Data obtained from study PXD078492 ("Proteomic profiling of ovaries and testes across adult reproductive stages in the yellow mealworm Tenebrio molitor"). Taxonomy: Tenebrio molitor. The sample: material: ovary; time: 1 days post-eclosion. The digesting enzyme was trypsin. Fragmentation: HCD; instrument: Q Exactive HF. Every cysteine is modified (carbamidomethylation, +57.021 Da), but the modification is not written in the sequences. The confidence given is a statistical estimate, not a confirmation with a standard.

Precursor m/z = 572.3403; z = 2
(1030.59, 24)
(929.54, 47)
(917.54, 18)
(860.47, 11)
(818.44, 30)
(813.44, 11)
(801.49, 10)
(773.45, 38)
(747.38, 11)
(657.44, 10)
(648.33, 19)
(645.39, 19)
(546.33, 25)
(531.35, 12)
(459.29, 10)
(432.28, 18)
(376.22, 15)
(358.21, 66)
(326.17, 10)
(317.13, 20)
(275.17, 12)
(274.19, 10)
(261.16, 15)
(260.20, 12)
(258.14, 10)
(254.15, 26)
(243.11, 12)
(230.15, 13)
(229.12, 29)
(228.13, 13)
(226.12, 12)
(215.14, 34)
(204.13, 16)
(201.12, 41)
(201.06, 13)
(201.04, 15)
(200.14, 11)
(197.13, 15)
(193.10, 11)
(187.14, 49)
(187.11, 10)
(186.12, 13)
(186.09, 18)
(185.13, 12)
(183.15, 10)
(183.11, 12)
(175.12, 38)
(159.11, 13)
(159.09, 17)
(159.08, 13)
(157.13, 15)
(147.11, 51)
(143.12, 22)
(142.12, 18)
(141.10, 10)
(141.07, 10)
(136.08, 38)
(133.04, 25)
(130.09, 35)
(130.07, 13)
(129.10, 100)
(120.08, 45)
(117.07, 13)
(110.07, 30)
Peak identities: 129.10 [y1-H2O+], 147.11 [y1+], 187.14 [a2+], 929.54 [y9+], 773.45 [y7+], 130.09 [y1-NH3+], 215.14 [b2+], 254.15 [b3-H2O+], 1030.59 [y10+], 432.28 [y4+], 197.13 [b2-H2O+], 531.35 [y5+], 260.20 [y2+], 813.44 [b8+], 258.14 [int TGV]
Interpretation: ITGVNQVTALK [99%]
Calculated mass: 1142.6659 Da
Mass error: +0.1 ppm
Share of listed intensity explained: 35%
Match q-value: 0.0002
Protein: Dihydrolipoyl dehydrogenase (GEV33_007518, A0A8J6LIR6)
Species: Tenebrio molitor
Observed mass: 1142.666 Da